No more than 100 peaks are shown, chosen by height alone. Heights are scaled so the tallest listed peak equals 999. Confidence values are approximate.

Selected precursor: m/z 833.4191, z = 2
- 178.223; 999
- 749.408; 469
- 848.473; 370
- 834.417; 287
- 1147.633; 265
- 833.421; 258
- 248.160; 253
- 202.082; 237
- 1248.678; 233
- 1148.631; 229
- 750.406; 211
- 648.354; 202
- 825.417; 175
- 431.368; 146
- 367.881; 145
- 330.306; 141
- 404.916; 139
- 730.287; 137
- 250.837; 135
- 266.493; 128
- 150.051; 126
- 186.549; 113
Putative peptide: SNTDTGK(gg)VTGTLETK (prob. 99%)
Mods: a diglycine remnant of ubiquitin on K7; Calculated mass: 1664.8217 Da; Error: +1.2 ppm; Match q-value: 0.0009; Source protein: Non-selective voltage-gated ion channel VDAC2 (VDAC2, P45880); Location: 58-72; Peptide ends: one end was not made by the enzyme; Order taken from the database: S1-N2, T3-D4, G6-K7, G10-E13, T14-K15
Peaks accounted for:
202.082: b2
248.160: y2
648.354: y6
749.408: y7
750.406: y7 13C
833.421: p^2
848.473: y8
1147.633: y10
1148.631: y10 13C
1248.678: y11

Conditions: Sample source (organism): Homo sapiens. Recorded for this sample: strain: HEK293T; material: cells; genotype: mysterin RING finger mutant (H4014N) overexpression; extract: K-ε-GG ubiquitin remnant peptide enrichment. Enzymatic digestion was performed using trypsin. Instrument: Orbitrap Fusion Lumos (fragmentation by HCD).